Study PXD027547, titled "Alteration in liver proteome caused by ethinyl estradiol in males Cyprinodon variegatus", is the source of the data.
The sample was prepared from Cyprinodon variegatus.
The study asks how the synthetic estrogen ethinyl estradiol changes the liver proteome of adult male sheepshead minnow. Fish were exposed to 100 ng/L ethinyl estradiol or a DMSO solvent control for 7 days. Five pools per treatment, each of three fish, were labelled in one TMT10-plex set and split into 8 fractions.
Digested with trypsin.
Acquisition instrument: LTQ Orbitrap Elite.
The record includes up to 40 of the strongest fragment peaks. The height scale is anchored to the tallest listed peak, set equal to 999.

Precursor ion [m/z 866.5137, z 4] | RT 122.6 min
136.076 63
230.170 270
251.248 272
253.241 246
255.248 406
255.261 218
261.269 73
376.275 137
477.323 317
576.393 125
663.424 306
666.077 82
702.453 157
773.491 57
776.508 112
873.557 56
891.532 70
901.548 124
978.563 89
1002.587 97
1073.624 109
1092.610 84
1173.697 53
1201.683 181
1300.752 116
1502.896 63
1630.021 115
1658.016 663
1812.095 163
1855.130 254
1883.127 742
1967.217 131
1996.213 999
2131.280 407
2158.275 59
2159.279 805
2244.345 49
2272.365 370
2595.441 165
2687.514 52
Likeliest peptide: [TMT6plex]-K[TMT6plex]DAQTAQVK[TMT6plex]PGALYLVNSDLSVTK[TMT6plex]
How sure: 99%
Modifications: a TMT 6/10/11-plex tag on the N-terminus, a TMT 6/10/11-plex tag on K1, a TMT 6/10/11-plex tag on K9 and a TMT 6/10/11-plex tag on K24
Mass error: -0.3 ppm
Bonds covered: 21 of 23
Precursor neutral mass: 3462.026 Da
Residues whose order the peaks leave open: K1-D2, P10-G11
Peak annotations: {"y1+": 376.275, "y2+": 477.323, "y3+": 576.393, "y4+": 663.424, "y5+": 776.508, "y6+": 891.532, "y7+": 978.563, "y8+": 1092.610, "b2+": 702.453, "b3+": 773.491, "b4+": 901.548, "b5+": 1002.587, "b6+": 1073.624, "b7+": 1201.683, "b8+": 1300.752, "b9+": 1658.016, "b11+": 1812.095, "b12+": 1883.127, "b13+": 1996.213, "b13+++": 666.077, "b14+": 2159.279, "b15+": 2272.365, "b19+": 2687.514, "y17-H2O+": 2244.345, "a4+": 873.557, "a7+": 1173.697, "a9+": 1630.021, "a12+": 1855.130, "a14+": 2131.280, "immonium Y": 136.076, "whole tag": 230.170}